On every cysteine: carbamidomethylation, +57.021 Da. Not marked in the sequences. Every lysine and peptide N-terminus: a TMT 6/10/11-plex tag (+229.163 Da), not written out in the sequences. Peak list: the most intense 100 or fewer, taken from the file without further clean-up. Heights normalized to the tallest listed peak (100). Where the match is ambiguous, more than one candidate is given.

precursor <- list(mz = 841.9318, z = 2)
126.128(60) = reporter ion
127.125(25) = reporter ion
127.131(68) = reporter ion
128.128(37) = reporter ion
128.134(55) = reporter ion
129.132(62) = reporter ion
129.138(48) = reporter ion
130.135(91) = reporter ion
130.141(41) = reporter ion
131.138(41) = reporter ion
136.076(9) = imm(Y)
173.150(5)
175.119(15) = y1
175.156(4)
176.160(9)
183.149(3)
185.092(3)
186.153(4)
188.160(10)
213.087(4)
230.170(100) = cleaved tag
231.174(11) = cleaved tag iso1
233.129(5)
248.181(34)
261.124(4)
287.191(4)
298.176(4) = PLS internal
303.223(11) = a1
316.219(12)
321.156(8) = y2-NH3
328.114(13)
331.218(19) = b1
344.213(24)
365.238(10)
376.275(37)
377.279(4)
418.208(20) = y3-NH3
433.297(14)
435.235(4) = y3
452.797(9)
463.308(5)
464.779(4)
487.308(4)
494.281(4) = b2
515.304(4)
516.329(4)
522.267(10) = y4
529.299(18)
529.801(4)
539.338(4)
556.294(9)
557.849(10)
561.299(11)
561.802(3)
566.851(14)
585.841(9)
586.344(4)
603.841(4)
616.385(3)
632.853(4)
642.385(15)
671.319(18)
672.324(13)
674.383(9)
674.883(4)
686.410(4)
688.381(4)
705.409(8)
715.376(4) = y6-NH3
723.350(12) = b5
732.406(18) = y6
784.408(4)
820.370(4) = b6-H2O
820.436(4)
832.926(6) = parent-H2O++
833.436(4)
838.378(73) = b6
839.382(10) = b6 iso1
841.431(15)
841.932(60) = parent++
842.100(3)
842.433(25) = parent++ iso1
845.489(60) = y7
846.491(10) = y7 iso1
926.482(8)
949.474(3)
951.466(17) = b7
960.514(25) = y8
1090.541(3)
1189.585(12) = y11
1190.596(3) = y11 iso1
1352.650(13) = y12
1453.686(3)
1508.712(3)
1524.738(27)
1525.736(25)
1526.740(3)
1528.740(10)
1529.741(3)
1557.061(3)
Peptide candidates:
* TYGGDDIPLSPYR 0.99
Elemental formula: C73[13C]4H116N17[15N]O24
Theoretical neutral mass: 1681.8514 Da
Matched intensity: 68%
From protein: Filamin-B (FLNB, O75369)
Protein positions: 1593-1605
Measured neutral mass: 1681.849 Da

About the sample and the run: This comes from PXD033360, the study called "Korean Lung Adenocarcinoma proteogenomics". Sample organism: Homo sapiens. Sample details: material: lung tissue; clinical group: never-smoker lung adenocarcinoma without EGFR or ALK alteration; extract: tryptic peptides, high-pH reversed-phase fraction, global proteome; fraction: 7. Protease: trypsin. The peptide ions were fragmented by HCD; the mass spectrometer was Q Exactive.